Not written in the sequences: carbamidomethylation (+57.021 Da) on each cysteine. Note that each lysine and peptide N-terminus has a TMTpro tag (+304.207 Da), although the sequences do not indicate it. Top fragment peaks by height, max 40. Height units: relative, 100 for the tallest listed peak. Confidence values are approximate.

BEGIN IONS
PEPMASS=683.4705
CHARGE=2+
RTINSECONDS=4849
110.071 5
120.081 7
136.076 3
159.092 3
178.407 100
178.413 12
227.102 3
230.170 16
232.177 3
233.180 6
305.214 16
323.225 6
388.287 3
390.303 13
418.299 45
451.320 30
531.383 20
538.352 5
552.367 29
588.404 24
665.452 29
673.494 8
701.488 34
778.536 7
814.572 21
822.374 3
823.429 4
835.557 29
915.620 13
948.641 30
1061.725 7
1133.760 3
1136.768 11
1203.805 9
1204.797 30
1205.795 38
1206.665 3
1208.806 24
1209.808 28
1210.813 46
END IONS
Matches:
  LLGIITK (high, 99%)
Mods: only the fixed ones; Calculated mass: 1364.9252 Da; Precursor mass error: +0.9 ppm; Intensity explained: 48%; Bonds covered: 6 of 6; Observed mass: 1364.926 Da; Order taken from the database: none
Ions assigned:
y1+: 451.320
y2+: 552.367
y3+: 665.452
y4+: 778.536
y5+: 835.557
y6+: 948.641
b1+: 418.299
b2+: 531.383
b3+: 588.404
b4+: 701.488
b5+: 814.572
b6+: 915.620
a1+: 390.303
a4+: 673.494
whole tag: 305.214

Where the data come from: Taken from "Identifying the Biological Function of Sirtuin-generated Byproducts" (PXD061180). Species of origin: Homo sapiens. Sample conditions: strain: HCT116; material: cell lysate; extract: soluble fraction after 48-58 °C heat gradient; multiplexed treatments: water control, O-acetyl-ADP-ribose, ADP-ribose, nicotinamide, NAD, AMP (1 mM each). Proteolysis: trypsin. MS2 spectra: HCD, acquired on Orbitrap Fusion Lumos.